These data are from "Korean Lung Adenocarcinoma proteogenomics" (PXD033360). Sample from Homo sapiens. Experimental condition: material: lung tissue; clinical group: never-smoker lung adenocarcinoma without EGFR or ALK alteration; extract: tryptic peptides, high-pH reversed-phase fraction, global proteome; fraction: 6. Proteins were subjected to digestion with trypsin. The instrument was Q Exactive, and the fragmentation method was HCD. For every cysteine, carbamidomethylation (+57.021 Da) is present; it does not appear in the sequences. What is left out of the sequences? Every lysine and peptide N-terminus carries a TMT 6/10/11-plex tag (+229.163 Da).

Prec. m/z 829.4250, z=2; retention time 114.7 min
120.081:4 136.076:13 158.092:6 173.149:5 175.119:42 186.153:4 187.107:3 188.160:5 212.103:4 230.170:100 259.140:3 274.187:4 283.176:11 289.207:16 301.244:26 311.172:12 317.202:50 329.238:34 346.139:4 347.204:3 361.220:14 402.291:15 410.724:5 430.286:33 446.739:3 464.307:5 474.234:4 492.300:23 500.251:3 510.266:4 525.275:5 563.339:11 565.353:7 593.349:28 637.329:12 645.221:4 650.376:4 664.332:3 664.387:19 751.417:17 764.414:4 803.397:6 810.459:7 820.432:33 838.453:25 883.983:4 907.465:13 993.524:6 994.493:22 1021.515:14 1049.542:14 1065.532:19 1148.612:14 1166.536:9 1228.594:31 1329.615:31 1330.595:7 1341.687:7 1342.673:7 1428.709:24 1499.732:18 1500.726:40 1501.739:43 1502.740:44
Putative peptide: VYASNQEFESVR
Match probability: 0.99
Chemical formula: C70[13C]4H113N18[15N]O24 | Precursor mass error: +2.7 ppm | Explained intensity: 36% | Cleavages seen: 9 of 11 | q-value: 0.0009 | Protein match: Ubiquitin carboxyl-terminal hydrolase 47 (USP47, Q96K76) | Protein positions: 1085-1096 | Protein's organism: Homo sapiens | Measured neutral mass: 1656.835 Da
Fragment matches:
230.170,cleaved tag
175.119,y1
329.238,b1
1329.615,y11
301.244,a1
492.300,b2
1021.515,b7
361.220,y3
136.076,imm. Y
637.329,y5
563.339,b3
1166.536,y10
993.524,a7
158.092,y1-NH3
464.307,a2
274.187,y2
650.376,b4
120.081,imm. F
764.414,b5